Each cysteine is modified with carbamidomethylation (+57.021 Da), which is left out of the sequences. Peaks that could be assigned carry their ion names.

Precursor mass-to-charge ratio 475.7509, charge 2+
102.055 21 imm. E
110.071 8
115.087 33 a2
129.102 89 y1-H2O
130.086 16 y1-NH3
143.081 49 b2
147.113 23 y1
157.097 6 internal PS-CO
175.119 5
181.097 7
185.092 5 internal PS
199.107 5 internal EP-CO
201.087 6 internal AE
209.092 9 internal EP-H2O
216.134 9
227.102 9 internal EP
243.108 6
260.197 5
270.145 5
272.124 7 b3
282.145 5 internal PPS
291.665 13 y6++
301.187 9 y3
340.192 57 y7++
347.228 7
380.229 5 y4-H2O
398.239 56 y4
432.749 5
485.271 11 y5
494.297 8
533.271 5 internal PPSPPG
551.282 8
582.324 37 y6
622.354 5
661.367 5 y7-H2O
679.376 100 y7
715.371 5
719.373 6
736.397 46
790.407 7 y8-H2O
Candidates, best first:
1. AAEPPSPPGK (firm, 99%)
PTMs: none
Precursor mass error: +0.4 ppm
Cleavages seen: 7 of 9
Organism: Homo sapiens
Precursor neutral mass: 949.487 Da
Residues the ladder does not order: P8-G9
Looks chimeric with: SKNQFSLK (2+, m/z 476.27): b2 216.134, y2 260.197, y3 347.228, y4 494.297, y5 622.354, y6 736.397

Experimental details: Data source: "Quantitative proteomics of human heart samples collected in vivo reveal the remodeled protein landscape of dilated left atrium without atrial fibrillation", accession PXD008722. The sample analysed here came from Homo sapiens. The sample: material: right atrium biopsy; clinical group: mitral valve regurgitation; fraction: 10. Protein digestion was performed with trypsin. Fragmentation was carried out by HCD, with Q Exactive as the instrument.